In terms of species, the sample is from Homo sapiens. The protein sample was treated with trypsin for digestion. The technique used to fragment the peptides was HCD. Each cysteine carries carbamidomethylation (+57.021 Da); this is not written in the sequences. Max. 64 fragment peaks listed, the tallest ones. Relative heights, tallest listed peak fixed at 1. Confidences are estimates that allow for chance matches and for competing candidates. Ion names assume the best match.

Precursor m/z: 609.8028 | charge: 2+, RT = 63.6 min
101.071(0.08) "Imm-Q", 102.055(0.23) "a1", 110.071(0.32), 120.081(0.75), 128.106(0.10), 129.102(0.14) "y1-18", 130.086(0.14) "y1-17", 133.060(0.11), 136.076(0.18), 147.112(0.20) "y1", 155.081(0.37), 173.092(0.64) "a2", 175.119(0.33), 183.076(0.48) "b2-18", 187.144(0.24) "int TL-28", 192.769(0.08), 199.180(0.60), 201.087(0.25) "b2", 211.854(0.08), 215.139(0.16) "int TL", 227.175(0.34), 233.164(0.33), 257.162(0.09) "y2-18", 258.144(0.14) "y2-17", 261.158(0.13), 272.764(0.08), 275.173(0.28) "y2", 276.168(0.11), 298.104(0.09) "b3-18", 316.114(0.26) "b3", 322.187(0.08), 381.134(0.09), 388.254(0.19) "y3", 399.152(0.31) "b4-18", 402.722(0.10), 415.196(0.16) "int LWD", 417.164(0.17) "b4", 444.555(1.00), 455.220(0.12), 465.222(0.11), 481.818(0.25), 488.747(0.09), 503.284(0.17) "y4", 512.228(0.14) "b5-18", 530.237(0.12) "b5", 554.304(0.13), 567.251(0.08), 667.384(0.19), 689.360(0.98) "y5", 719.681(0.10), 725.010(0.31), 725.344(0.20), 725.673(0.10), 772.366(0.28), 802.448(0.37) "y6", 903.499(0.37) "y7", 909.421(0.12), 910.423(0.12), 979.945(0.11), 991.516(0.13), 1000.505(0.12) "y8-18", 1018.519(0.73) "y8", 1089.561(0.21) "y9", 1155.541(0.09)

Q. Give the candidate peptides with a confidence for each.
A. (+42.01)-SADTLWDIQK, probability 0.99

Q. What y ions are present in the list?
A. y1, y2, y3, y4, y5, y6, y7, y8 and y9.

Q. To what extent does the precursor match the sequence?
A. Computed m/z 609.8037, giving -1.5 ppm error.